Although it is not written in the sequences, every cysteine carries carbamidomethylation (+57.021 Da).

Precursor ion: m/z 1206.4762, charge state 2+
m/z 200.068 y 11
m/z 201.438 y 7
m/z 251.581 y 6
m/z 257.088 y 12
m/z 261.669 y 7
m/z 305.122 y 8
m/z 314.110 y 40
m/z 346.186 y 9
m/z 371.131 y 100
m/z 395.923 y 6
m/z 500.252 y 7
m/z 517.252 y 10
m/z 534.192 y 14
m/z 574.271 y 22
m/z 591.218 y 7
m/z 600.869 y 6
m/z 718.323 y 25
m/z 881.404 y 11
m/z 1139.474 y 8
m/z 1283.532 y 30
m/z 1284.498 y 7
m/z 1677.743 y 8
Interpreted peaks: 346.19: y4; 517.25: y7 +GGG; 574.27: y8 +G; 718.32: y10 +GS; 1139.47: y15; 1283.53: y17 +GS; 200.07: b3 +(+27.99)-GGG; 257.09: b4 +G; 314.11: b5 +G; 371.13: b6 +G; 534.19: b7 +Y; 591.22: b8 +G
Ranking: {"(+27.99)-GGGGGGYGSGGSSYGSGGGSYGSGGGGGGGR": "tentative, 40%"}
Neutral mass: 2410.938 Da

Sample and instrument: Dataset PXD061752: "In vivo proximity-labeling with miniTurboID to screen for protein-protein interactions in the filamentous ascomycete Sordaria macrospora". The sample derives from Sordaria macrospora. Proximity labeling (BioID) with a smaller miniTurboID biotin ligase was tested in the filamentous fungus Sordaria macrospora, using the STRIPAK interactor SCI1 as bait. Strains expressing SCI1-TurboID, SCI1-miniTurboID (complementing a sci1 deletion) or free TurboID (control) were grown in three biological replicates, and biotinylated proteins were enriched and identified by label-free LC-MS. Recorded for this sample: material: mycelium, biotin affinity-enriched proteins; medium: Biomalt maize medium. Protein digestion was performed with trypsin. Instrument: Q Exactive HF. These are deconvoluted peaks, so an ion of higher charge, the precursor included, can appear at its 1+ m/z.